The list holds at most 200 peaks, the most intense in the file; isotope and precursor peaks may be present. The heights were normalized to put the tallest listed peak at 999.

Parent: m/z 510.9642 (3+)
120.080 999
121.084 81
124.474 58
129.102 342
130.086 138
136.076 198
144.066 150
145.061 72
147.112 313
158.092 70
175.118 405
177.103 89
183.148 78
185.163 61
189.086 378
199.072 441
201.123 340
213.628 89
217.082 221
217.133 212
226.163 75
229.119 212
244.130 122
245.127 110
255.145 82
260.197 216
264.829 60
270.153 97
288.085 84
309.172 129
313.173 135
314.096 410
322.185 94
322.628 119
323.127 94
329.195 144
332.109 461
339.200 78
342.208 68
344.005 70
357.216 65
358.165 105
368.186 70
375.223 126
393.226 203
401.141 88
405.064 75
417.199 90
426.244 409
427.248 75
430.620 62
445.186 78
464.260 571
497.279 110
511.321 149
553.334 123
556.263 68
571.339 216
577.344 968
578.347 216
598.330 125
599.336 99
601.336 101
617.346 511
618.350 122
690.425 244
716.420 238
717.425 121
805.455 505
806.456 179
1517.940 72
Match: DKLITPFVELDIK
Reliability: almost certain
Modified residues: none
Elemental formula: C72H119N15O21
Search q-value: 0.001
Protein: Cytosolic isocitrate dehydrogenase [NADP] (CICDH, Q9SRZ6)
Taxon: Arabidopsis thaliana
Observed mass: 1529.871 Da
Peak assignments:
imm(F)	120.080
y5	617.346
y1-H2O	129.102
y1	147.112
y6	716.420
b5	571.339
y2	260.197
y1-NH3	130.086
y5++	309.172
y3	375.223
b5-H2O	553.334
y5 isotope	618.350
b2	244.130
y6 isotope	717.425
imm(F) isotope	121.084
b3-H2O	339.200
b3	357.216
Likely also present: DTDILAAFR (2+), giving y1 175.118, b2 217.082, y2 322.185, b3 332.109, y3 393.226, y4 464.260, y5 577.344, y6 690.425, y7 805.455

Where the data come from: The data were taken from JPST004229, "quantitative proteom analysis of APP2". Sample species: Arabidopsis thaliana. For digestion, trypsin was used. Recorded with HCD fragmentation (instrument: Orbitrap Exploris 480).